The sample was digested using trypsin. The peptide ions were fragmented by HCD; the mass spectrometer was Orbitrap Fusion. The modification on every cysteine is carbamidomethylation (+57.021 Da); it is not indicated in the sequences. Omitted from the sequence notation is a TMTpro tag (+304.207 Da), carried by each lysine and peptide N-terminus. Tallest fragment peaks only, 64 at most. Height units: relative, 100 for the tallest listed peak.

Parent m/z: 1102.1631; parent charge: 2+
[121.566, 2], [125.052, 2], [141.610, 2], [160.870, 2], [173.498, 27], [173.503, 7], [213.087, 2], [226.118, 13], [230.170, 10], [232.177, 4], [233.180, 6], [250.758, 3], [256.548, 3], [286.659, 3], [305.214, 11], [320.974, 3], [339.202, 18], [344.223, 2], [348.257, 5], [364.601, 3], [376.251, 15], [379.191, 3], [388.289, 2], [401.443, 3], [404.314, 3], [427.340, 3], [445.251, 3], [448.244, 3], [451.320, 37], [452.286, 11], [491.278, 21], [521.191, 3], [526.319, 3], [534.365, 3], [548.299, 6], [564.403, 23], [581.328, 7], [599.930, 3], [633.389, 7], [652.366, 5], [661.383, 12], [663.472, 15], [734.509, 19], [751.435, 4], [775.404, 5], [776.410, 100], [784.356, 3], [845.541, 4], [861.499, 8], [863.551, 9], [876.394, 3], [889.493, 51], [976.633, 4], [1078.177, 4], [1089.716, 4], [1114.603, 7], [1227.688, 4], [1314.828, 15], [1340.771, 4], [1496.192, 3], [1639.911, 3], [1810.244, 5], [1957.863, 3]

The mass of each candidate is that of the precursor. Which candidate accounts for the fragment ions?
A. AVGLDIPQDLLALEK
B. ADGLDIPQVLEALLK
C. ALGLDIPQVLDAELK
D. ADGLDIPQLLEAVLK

D, ADGLDIPQLLEAVLK. Matched b and y ions by option: 2 for A, 12 for B, 4 for C and 18 for D.

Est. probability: 99%
Peak identities: 776.410 b5, 889.493 b6, 451.320 y1, 564.403 y2, 491.278 b2, 734.509 y4, 339.202 internal-IPQ, 1314.828 y9, 376.251 b1, 663.472 y3, 226.118 internal-PQ, 661.383 b4, 305.214 intact tag, 452.286 internal-IPQL, 863.551 y5, 861.499 a6, 633.389 a4, 581.328 internal-PQLLE, 1114.603 b8, 548.299 b3, 652.366 internal-PQLLEA, 348.257 a1, 1089.716 y7, 976.633 y6, 1227.688 b9, 1340.771 b10, 845.541 y5-H2O, 1639.911 b13